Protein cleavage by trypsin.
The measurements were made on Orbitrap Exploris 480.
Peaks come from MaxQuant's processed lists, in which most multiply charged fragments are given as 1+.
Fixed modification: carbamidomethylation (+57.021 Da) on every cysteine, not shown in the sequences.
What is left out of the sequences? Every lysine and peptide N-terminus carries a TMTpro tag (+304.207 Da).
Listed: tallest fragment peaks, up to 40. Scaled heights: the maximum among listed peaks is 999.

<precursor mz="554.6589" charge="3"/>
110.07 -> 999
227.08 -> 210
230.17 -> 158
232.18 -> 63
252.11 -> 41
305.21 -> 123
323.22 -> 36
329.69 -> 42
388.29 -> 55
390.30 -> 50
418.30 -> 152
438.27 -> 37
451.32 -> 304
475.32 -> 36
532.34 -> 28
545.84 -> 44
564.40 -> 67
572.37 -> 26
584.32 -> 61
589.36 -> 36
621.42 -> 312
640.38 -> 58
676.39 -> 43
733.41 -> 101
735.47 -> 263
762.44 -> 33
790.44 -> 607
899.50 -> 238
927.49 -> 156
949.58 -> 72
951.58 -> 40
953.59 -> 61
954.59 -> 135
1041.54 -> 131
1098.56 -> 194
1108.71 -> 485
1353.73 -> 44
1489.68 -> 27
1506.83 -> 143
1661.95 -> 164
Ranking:
* LGGGSGGHNGLK (high)
Precursor error: +2.6 ppm; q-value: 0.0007; Observed mass: 1660.955 Da
Fragment assignments: y1 (451.32), y2 (564.40), y3 (621.42), y4 (735.47), b1 (418.30), b2 (475.32), b3 (532.34), b4 (589.36), b5 (676.39), b6 (733.41), b7 (790.44), b8 (927.49), b9 (1041.54), b10 (1098.56), a1 (390.30), a7 (762.44), a8 (899.50), p (1661.95), int(HN) (252.11), imm. H (110.07), tag ion (305.21)